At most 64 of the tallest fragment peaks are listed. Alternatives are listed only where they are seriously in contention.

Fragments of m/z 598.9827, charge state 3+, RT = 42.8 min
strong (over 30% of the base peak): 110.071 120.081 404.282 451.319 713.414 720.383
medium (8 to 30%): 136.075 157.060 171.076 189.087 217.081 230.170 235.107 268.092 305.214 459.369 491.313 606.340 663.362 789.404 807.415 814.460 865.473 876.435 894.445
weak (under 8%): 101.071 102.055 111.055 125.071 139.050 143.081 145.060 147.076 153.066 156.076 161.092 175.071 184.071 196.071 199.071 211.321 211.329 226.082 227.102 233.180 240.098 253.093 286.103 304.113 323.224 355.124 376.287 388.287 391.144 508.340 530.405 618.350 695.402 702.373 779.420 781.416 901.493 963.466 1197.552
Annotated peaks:
451.319 → y1
713.414 → y3
814.460 → y4
901.493 → y5
404.282 → b1
491.313 → b2
606.340 → b3
663.362 → b4
720.383 → b5
807.415 → b6
894.445 → b7
1197.552 → b10
695.402 → y3-H2O
702.373 → b5-H2O
789.404 → b6-H2O
876.435 → b7-H2O
963.466 → b8-H2O
376.287 → a1
779.420 → a6
145.060 → int. GS
147.076 → int. SS-CO
157.060 → int. SS-H2O
161.092 → int. ST-CO
171.076 → int. ST-H2O
175.071 → int. SS
189.087 → int. ST
199.071 → int. TD-H2O
217.081 → int. TD
286.103 → int. STD-H2O
304.113 → int. STD
391.144 → int. SSTD
120.081 → F immonium
305.214 → whole tag
Candidate: (tmtpro)-VSDGGSSSTDFK(tmtpro) - high, 99%
Modified residues: a TMTpro tag on the N-terminus and a TMTpro tag on K12; Molecular formula: C64[13C]14H125N15[15N]4O28; Monoisotopic mass: 1793.9293 Da; Precursor error: -1.7 ppm; Bond coverage: 11 of 11; Measured neutral mass: 1793.926 Da; Order not fixed by the main ion series: none

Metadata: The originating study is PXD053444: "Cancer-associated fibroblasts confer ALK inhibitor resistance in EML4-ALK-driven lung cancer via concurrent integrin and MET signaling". The sample originates from Homo sapiens. The study asks how cancer-associated fibroblasts make EML4-ALK-driven non-small cell lung cancer cells resistant to ALK kinase inhibitors. Cell-type-specific labelling with amino acid precursors (CTAP) was combined with TMTpro 16-plex expression proteomics to compare cancer cells in monoculture and in coculture with fibroblasts, treated with vehicle (DMSO) or an ALK inhibitor, with 4 replicates each. All runs here are high-pH fractions of one multiplexed pool. Experimental condition: run type: fraction series; extract: whole proteome (no phospho-enrichment); tmt channels: vehicle (DMSO) or ALK inhibitor (AL1), monoculture or coculture with fibroblasts, 4 replicates each; fraction: 11. The protease here was trypsin. MS2 spectra: HCD, acquired on Q Exactive.